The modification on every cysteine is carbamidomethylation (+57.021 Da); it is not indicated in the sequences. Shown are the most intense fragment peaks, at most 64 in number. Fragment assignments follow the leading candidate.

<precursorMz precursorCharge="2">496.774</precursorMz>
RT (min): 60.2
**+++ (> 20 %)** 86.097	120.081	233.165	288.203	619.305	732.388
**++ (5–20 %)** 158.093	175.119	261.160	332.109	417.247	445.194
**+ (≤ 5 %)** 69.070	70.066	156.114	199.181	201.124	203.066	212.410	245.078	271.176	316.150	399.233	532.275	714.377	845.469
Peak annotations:
  86.097 immonium L/I
  120.081 immonium F
  158.093 y1-NH3+
  175.119 y1+
  201.124 internal-IS
  203.066 internal-SD
  233.165 a2+
  245.078 internal-DE
  261.160 b2+
  271.176 y2-NH3+
  288.203 y2+
  316.150 internal-ISD
  332.109 internal-SDE
  399.233 y3-H2O+
  417.247 y3+
  445.194 internal-ISDE
  532.275 y4+
  619.305 y5+
  714.377 y6-H2O+
  732.388 y6+
  845.469 y7+
Peptide: FLISDEIR (prob. 99%)
Matched intensity: 97%; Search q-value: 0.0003

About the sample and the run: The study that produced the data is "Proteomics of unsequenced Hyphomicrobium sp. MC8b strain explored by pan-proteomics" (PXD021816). The material is from Hyphomicrobium sp. MC8b. The proteins had been digested by trypsin. The instrument in this experiment was Q Exactive HF.